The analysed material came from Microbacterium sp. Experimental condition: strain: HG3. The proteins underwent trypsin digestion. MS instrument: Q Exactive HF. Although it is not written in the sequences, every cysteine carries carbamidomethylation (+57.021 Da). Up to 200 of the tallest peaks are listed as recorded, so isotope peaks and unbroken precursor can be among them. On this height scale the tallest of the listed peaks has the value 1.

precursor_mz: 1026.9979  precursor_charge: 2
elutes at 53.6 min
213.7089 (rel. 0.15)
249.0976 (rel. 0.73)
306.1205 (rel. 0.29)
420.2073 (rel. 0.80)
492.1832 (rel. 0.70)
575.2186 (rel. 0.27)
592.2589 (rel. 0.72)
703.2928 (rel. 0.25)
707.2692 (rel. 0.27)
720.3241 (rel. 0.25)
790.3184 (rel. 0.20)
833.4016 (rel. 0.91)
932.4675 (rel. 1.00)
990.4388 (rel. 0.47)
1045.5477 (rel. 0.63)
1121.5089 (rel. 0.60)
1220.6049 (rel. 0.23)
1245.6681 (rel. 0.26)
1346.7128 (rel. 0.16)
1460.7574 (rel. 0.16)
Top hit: [Gln->pyro-Glu]-QHGGETNTSLIVLQGDGSEK
Assignment confidence: 99%
PTMs: cyclisation to pyroglutamate on the N-terminus | Elemental formula: C85H137N25O34 | Calculated mass: 2051.9760 Da | Error: +2.6 ppm | Matched intensity: 98% | Bonds covered: 12 of 19 | Observed mass: 2051.981 Da | Residues the ladder does not order: Q1-H2, G4-E5, S9-L10, G15-D16, G17-K20
Annotated peaks: y4 (420.2073), y6 +GD (592.2589), y7 +Q (720.3241), y8 +L (833.4016), y9 +V (932.4675), y10 +I (1045.5477), y12 +SL (1245.6681), y13 +T (1346.7128), y14 +N (1460.7574), b2 +[Gln->pyro-Glu]-QH (249.0976), b3 +G (306.1205), b5 +GE (492.1832), b7 +TN (707.2692), b11 (1121.5089), b12 +V (1220.6049), y7-NH3 (703.2928), b6-H2O (575.2186), b8-H2O (790.3184), b10-H2O (990.4388)